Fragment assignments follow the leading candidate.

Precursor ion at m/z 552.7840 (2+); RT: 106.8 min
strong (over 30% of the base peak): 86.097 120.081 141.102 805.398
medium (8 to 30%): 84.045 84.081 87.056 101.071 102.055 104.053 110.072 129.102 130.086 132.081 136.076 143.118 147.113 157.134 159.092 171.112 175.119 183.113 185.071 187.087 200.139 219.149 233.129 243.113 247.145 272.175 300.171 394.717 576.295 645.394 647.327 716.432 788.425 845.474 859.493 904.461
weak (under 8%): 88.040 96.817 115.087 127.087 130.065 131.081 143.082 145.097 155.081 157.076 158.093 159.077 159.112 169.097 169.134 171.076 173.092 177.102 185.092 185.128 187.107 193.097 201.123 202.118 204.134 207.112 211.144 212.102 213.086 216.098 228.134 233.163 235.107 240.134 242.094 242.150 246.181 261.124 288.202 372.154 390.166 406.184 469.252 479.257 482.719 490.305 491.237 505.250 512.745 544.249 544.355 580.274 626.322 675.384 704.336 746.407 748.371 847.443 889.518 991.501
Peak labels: {"L/I immonium": 86.097, "y1-NH3": 158.093, "W immonium": 159.092, "y1": 175.119, "internal-AAV": 242.150, "a2": 272.175, "b2": 300.171, "y3": 406.184, "y4": 505.250, "y5": 576.295, "y6": 647.327, "y7": 748.371, "y8": 805.398}
Peptide call: LWGTAAVAC[+57.0215]R (confident)
Modified residues: carbamidomethylation on C9
Chemical formula: C48H77N15O13S
Share of listed intensity explained: 27%
Backbone bonds with an ion: 7 of 9
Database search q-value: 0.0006
Neutral mass: 1103.553 Da

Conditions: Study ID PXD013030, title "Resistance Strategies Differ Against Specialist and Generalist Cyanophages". Experimental condition: organism: Synechococcus; treatment: uninfected. Cleaved with trypsin. The spectra come from Q Exactive, and fragmentation was by HCD.